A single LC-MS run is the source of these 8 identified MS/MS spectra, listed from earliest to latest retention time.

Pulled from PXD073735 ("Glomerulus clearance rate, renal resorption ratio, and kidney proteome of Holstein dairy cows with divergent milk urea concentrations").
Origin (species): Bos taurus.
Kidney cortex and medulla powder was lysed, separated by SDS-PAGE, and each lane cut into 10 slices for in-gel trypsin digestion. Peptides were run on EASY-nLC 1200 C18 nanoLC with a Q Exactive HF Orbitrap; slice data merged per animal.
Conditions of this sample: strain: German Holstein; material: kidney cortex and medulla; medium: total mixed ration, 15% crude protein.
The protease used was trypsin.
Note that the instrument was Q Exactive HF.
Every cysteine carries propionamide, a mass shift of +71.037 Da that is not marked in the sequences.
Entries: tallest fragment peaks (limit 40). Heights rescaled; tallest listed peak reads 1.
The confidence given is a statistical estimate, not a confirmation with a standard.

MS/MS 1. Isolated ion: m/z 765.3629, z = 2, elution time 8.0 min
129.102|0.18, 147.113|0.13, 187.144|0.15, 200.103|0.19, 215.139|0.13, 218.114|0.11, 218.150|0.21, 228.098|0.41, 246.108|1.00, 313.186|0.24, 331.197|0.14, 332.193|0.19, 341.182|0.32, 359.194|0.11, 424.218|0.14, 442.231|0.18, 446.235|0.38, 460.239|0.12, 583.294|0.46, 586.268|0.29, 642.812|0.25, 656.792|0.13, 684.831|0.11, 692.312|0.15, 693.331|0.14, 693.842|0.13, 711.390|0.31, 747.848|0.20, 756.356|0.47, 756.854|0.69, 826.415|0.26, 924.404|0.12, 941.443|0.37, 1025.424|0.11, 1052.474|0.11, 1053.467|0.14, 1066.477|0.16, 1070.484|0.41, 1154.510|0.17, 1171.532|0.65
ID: SGTLTEDDKHNNAK
Confidence: 0.99
Peak labels:
mz,ion
129.102,y1-H2O
147.113,y1
187.144,TL-CO internal
215.139,TL internal
218.114,a3
218.150,y2
228.098,b3-H2O
246.108,b3
331.197,a4
332.193,y3
341.182,b4-H2O
359.194,b4
442.231,b5-H2O
446.235,y4
460.239,b5
583.294,y5
586.268,y10^2
642.812,y11^2
656.792,b12^2
692.312,b13^2
693.331,y12^2
711.390,y6
756.356,parent-H2O^2
756.854,parent-NH3^2
826.415,y7
941.443,y8
1052.474,y9-H2O
1053.467,y9-NH3
1066.477,b10-H2O
1070.484,y9
1154.510,y10-NH3
1171.532,y10

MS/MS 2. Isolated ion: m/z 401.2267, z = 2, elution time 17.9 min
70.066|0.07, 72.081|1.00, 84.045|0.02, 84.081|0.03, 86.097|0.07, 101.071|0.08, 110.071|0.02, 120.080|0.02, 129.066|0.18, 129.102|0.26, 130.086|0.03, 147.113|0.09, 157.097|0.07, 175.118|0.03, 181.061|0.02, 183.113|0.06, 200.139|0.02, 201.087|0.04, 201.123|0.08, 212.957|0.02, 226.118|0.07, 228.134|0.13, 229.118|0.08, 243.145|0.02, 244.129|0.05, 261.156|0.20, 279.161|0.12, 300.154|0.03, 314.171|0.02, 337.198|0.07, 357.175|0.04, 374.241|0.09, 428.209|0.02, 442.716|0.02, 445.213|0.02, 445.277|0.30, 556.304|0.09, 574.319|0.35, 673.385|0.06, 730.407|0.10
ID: AGVEALNK
Confidence: 0.98
Peak labels:
mz,ion
72.081,Imm-V
84.045,Imm-E-H2O
84.081,Imm-K-NH3
86.097,Imm-L/I
101.071,a2
129.066,b2
129.102,y1-H2O
130.086,y1-NH3
147.113,y1
157.097,GV internal
200.139,a3
201.087,EA internal
201.123,VE-CO internal
228.134,b3
229.118,VE internal
243.145,y2-H2O
244.129,y2-NH3
261.156,y2
300.154,VEA internal
314.171,EAL internal
337.198,y6^2
357.175,b4
374.241,y3
445.277,y4
556.304,y5-H2O
574.319,y5
673.385,y6
730.407,y7

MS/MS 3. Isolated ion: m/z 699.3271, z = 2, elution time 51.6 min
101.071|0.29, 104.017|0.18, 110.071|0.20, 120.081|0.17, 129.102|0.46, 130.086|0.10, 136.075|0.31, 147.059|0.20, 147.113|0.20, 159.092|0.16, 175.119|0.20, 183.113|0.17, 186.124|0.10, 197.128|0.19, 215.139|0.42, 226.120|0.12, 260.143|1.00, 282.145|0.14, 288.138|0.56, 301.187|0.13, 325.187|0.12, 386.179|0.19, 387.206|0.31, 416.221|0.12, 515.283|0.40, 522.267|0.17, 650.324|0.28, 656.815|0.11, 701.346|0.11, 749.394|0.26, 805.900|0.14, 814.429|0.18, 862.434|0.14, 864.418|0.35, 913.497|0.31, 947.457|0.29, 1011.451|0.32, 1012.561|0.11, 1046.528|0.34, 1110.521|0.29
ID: CLVM(ox)DVQAFER
Confidence: 0.90
Peak labels:
mz,ion
101.071,Imm-Q
120.081,Imm-F
147.059,a1
175.119,y1
260.143,a2
288.138,b2
387.206,b3
522.267,y4
650.324,y5
749.394,y6
864.418,y7
947.457,y8-CH4SO
1011.451,y8
1046.528,y9-CH4SO
1110.521,y9
Further peaks fit a co-eluting peptide: WAQVVLADPEAAK, 2+, precursor 699.38. Ions: y1 147.113, b3 386.179, y5 515.283, y7 701.346, y8 814.429, y9 913.497, y10 1012.561

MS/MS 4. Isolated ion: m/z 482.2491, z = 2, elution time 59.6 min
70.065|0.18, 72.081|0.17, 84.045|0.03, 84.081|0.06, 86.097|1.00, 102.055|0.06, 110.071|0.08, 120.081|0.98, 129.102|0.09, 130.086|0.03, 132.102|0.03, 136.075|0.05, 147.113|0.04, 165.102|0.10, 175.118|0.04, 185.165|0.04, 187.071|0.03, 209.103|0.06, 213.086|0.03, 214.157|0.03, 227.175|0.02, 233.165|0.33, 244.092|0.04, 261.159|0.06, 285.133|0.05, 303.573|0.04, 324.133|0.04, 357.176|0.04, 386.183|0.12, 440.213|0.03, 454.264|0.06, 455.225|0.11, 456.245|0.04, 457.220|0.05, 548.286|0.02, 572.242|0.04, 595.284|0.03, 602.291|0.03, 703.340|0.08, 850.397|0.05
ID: IFENQANK
Confidence: 0.95
Peak labels:
mz,ion
84.045,Imm-E-H2O
84.081,Imm-K-NH3
86.097,Imm-L/I
102.055,Imm-E
120.081,Imm-F
129.102,y1-H2O
130.086,y1-NH3
147.113,y1
233.165,a2
244.092,EN internal
261.159,b2
703.340,b6
850.397,y7

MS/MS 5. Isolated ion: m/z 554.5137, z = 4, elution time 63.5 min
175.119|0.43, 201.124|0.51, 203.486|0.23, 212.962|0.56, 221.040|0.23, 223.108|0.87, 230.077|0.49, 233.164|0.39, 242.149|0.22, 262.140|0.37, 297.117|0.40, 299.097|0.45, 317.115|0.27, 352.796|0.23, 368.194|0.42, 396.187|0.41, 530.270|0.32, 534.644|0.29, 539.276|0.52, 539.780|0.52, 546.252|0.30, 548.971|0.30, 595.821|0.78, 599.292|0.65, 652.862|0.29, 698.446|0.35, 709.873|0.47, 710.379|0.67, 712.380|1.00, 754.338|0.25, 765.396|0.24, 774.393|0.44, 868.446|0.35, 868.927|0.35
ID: NDSYSTEDLLFIRDHFDK
Confidence: 0.90
Peak labels:
mz,ion
230.077,b2
262.140,y2
299.097,b3-H2O
317.115,b3
530.270,y8-H2O^2
539.276,y8^2
539.780,y8^2 isotope
595.821,y9^2
709.873,y11^2
710.379,y11^2 isotope
765.396,y12-H2O^2
774.393,y12^2
868.446,y14^2

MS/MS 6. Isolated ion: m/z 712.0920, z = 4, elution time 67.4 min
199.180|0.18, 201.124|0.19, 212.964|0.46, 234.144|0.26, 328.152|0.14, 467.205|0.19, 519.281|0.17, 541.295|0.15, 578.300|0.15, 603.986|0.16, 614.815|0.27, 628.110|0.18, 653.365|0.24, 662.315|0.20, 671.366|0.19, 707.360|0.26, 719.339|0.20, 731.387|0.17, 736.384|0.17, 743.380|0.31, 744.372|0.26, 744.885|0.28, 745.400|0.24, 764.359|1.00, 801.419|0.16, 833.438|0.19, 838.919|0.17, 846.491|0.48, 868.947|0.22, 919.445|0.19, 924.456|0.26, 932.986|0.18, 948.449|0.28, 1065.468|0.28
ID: KPDQAIKGDQFLFYEDWGENMVSK
Confidence: 0.90
Peak labels:
mz,ion
234.144,y2
467.205,y8-NH3^2
541.295,b10^2
578.300,y5
614.815,b11^2
653.365,b6
671.366,b12^2
736.384,b13-NH3^2
744.885,b13^2
764.359,y7
948.449,b16^2
1065.468,y9

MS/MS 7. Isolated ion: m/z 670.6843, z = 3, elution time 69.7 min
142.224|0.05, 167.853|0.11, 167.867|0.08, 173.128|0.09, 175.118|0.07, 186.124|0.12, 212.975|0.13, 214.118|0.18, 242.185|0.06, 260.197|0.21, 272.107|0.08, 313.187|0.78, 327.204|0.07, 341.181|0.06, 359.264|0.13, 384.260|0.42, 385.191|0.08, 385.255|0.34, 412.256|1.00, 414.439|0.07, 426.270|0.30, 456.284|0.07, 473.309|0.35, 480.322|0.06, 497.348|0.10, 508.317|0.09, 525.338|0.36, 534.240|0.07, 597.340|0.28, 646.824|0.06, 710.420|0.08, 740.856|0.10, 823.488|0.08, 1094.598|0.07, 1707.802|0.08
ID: QM(ox)IIEPTSPCLLPDPLR
Confidence: 0.90
Peak labels:
mz,ion
175.118,y1
385.191,PCL internal
385.255,y3
412.256,y7^2
597.340,y5
710.420,y6
1094.598,y9

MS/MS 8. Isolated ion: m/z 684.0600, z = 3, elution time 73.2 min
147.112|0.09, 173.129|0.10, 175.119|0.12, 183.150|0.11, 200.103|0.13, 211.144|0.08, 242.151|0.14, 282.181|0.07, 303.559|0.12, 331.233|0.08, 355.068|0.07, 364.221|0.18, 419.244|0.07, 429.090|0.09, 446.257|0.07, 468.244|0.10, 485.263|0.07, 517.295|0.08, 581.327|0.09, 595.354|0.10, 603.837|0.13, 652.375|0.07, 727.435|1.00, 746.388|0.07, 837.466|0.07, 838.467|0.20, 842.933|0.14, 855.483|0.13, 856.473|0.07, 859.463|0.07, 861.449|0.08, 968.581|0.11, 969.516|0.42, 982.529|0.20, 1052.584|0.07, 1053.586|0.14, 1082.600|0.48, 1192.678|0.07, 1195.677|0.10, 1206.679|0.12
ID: KGPNVVGPYGLLQPIADAIK
Confidence: 0.99
Peak labels:
mz,ion
147.112,y1
183.150,PI-CO internal
211.144,PI internal
242.151,LQ internal
282.181,PIA internal
331.233,y3
364.221,y7^2
419.244,y8-H2O^2
446.257,y4
468.244,PIADA internal
485.263,b10^2
517.295,y5
581.327,PIADAI internal
595.354,b6
652.375,b7
727.435,y7
838.467,y8-NH3
855.483,y8
968.581,y9
969.516,b10
1082.600,b11
1195.677,b12